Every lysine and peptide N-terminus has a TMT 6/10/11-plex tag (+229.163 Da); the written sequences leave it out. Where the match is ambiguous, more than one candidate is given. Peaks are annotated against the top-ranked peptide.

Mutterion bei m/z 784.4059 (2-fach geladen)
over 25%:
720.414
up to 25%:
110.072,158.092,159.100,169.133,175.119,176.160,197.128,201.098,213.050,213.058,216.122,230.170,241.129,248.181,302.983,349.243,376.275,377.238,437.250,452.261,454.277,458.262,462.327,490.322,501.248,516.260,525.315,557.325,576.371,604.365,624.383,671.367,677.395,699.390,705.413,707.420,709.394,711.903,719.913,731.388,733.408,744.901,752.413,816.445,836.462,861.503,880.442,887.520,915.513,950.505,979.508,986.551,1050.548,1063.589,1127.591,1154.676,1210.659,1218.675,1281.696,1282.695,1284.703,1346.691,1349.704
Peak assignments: 175.119: y1 | 377.238: b1 | 490.322: b2 | 604.365: b3 | 733.408: b4 | 880.442: b5 | 979.508: b6 | 1050.548: b7 | 158.092: y1-17 | 454.277: y4-64 | 501.248: y4-17 | 525.315: y5-64 | 624.383: y6-64 | 1127.591: y10-64 | 816.445: b5-64 | 915.513: b6-64 | 986.551: b7-64 | 349.243: a1 | 462.327: a2 | 576.371: a3 | 705.413: a4 | 752.413: precursor-64^2 | 230.170: whole tag
First choice: FLNEM(+15.99)VAPVM(+15.99)R
Posterior probability: 99%
Other candidates: none
PTMs: oxidation on M5 and oxidation on M10
Error: -8.2 ppm
Share of listed intensity explained: 38%
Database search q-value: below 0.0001
Source protein: Prenylcysteine oxidase 1 (PCYOX1, F6TMF6)
Residues: 212-222
Measured neutral mass: 1566.797 Da

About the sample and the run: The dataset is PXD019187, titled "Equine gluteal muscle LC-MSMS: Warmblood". The sample originates from Equus caballus. Sample details: strain: Warmblood; material: gluteus medius muscle; mixed groups: myofibrillar myopathy and control horses in one TMT10 set; extract: RIPA buffer protein extract, tryptic peptides. Enzyme: trypsin. The instrument in this experiment was Q Exactive HF.